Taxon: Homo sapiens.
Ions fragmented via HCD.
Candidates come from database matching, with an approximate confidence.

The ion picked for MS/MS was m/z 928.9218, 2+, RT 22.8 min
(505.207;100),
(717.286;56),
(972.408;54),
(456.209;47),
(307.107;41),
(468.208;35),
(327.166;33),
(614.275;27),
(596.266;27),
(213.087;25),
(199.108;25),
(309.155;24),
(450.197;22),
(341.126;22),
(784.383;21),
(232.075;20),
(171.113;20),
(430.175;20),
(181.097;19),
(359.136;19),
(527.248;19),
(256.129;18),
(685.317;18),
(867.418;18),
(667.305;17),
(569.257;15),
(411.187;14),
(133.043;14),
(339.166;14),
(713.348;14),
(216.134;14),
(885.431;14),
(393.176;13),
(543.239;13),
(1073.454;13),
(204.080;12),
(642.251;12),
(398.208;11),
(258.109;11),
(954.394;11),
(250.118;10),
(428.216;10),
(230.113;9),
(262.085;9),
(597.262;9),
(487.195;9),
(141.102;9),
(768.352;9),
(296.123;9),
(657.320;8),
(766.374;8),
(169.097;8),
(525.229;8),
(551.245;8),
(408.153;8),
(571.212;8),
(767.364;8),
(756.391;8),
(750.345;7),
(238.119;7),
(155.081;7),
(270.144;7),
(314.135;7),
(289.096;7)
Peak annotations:
133.043	imm C(cam)
141.102	a2
155.081	int(PG)
169.097	b2
171.113	int(AV)
181.097	int(PT-H2O)
199.108	int(PT)
204.080	int(C[+57.0215]A-CO)
213.087	int(PD)
230.113	int(TQ)
232.075	int(C[+57.0215]A)
238.119	int(TPG-H2O)
256.129	int(TPG)
258.109	int(QE)
262.085	int(TC[+57.0215])
270.144	b3
289.096	y3-H2O
296.123	int(TPD-H2O)
307.107	y3
309.155	int(PTQ-H2O)
314.135	int(TPD)
327.166	int(PTQ)
341.126	int(PTC[+57.0215]-H2O)
359.136	int(PTC[+57.0215])
408.153	y4
411.187	int(TPDP)
430.175	int(PTC[+57.0215]A)
456.209	int(PTQE)
468.208	int(PGTPD)
487.195	y5-H2O
505.207	y5
527.248	b5
543.239	int(PTQES)
596.266	b6-H2O
614.275	b6
642.251	int(PDPTC[+57.0215]A)
657.320	a7
667.305	b7-H2O
685.317	b7
717.286	y7
756.391	a8
766.374	b8-H2O
784.383	b8
867.418	b9-H2O
885.431	b9
954.394	y10-H2O
972.408	y10
1073.454	y11
Best candidate: APTQESAVTPGTPDPTC[+57.0215]AG, 0.99
Calculated mass: 1855.8258 Da
Error: +1.7 ppm
Share of listed intensity explained: 84%
Cleavages seen: 11 of 18
Protein match: Tumor necrosis factor receptor superfamily member 13B (TNFRSF13B, O14836)
Species: Homo sapiens
Stretches of unproven order: A1-P2, Q4-E5, P10-T12, P13-D14, C17-G19